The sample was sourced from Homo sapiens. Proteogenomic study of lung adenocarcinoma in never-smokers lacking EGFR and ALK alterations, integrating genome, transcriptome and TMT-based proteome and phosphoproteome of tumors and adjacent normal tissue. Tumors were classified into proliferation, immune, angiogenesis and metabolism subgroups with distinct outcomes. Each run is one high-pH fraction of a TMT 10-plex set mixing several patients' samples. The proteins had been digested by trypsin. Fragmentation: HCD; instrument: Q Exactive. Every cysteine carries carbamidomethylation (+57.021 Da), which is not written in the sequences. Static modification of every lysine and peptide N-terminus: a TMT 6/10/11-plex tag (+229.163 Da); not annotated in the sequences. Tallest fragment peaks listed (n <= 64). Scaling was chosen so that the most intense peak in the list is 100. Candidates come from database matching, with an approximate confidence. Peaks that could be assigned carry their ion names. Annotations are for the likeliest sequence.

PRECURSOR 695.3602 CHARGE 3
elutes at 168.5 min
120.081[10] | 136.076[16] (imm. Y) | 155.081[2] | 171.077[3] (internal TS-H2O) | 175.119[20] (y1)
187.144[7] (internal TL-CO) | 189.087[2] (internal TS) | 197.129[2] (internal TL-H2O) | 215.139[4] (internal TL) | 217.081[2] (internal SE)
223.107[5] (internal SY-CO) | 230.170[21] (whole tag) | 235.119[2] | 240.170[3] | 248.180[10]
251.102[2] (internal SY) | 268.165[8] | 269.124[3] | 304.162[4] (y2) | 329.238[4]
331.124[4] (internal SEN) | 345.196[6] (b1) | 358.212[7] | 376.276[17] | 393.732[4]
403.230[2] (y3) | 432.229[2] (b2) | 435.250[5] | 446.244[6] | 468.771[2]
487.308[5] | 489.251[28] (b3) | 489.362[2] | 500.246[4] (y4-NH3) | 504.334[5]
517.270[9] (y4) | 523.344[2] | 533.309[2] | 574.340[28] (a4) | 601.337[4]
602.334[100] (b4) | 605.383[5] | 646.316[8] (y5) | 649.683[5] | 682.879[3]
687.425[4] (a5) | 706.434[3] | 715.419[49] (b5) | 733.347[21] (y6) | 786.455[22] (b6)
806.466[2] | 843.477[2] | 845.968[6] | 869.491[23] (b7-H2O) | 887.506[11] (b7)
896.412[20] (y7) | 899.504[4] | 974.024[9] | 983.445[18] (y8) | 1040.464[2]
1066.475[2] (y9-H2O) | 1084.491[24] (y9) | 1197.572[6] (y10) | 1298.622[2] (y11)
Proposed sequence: DSGIIATLTSYSENVER, secure
Modifications: only the fixed ones | Formula: C86[13C]4H147N22[15N]O33 | Calculated monoisotopic mass: 2083.0636 Da | Error: -2.3 ppm | Cleavages seen: 16 of 16 | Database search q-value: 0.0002 | Source protein: Protein TANC2 (TANC2, Q9HCD6) | Organism: Homo sapiens | Stretches of unproven order: none